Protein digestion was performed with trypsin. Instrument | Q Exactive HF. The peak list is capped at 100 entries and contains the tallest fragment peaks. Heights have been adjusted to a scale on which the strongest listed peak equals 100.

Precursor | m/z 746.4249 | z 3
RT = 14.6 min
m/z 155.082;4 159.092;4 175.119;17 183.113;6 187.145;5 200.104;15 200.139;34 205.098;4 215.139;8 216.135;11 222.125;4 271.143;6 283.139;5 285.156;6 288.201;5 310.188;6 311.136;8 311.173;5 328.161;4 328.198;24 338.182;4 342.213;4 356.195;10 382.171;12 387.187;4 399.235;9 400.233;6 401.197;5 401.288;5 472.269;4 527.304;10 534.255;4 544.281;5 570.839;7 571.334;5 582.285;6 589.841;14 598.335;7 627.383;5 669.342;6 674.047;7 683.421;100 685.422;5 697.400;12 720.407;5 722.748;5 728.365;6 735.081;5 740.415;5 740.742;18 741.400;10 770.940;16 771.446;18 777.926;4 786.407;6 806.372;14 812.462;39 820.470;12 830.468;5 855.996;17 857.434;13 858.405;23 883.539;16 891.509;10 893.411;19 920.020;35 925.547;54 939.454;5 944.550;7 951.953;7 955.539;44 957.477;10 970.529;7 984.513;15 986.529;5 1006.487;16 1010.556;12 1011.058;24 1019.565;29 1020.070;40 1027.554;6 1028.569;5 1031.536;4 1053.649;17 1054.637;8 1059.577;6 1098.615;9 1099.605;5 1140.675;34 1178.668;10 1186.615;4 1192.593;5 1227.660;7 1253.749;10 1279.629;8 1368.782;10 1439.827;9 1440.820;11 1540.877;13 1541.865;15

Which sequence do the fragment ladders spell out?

Precursor record: m/z 746.4249 | charge 3+ | neutral mass 2236.253 Da.

y ions in order from the C-terminus, measured from water plus a proton (19.018):
y1 175.119: +156.101 = R
y2 288.201: +113.082 = L/I
y3 401.288: +113.087 = L/I
y 683.421: +282.133 = an open gap
y 812.462: +129.041 = E
y 925.547: +113.085 = L/I
y 1053.649: +128.102 = K
y 1140.675: +87.026 = S
y 1253.749: +113.074 = L/I
y 1368.782: +115.033 = D
y 1439.827: +71.045 = A
y 1540.877: +101.050 = T
Between the last y ion and the whole peptide (MH+): 696.38 = an open gap

With a proton (1.007) as the starting point, the b ladder from the N-terminus reads:
b2 200.139: +199.132 = possibly A + K (order not shown)
b3 328.198: +128.059 = Q
b4 399.235: +71.037 = A
b 598.335: +199.100 = possibly A + Q (order not shown)
b 697.400: +99.065 = V
b 984.513: +287.113 = possibly T + W (order not shown)

These steps get as far as [gap 199.132]QA[gap 199.100]VTADLSKLE[gap 282.133]LLR, leaving the gaps open. Mass does not tell L from I, so L stands for either.

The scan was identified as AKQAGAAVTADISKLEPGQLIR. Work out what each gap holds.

199.132: AK, 199.132 by calculation
199.100: GAA, 199.096 by calculation
282.133: PGQ, 282.133 by calculation
Whole peptide: calculated 2236.254 Da, measured 2236.253.

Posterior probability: 99%
Fragment matches: 175.119: y1 | 288.201: y2 | 401.288: y3 | 683.421: y6 | 342.213: y6 2+ | 812.462: y7 | 925.547: y8 | 1053.649: y9 | 1140.675: y10 | 570.839: y10 2+ | 1253.749: y11 | 627.383: y11 2+ | 1368.782: y12 | 1439.827: y13 | 720.407: y13 2+ | 1540.877: y14 | 770.940: y14 2+ | 820.470: y15 2+ | 855.996: y16 2+ | 891.509: y17 2+ | 920.020: y18 2+ | 955.539: y19 2+ | 1019.565: y20 2+ | 722.748: y21 3+ | 200.139: b2 | 328.198: b3 | 399.235: b4 | 598.335: b7 | 697.400: b8 | 984.513: b11 | 777.926: b16 2+ | 1010.556: y20-H2O 2+ | 1011.058: y20-NH3 2+ | 183.113: b2-NH3 | 310.188: b3-H2O | 311.173: b3-NH3 | 740.415: p-H2O 3+ | 740.742: p-NH3 3+ | 155.082: internal-PG | 200.104: internal-QA | 216.135: internal-SK | 271.143: internal-AGAA | 283.139: internal-PGQ | 328.161: internal-QAGA | 387.187: internal-VTAD | 771.446: y14 2+ isotope | 1020.070: y20 2+ isotope | 1440.820: y13 isotope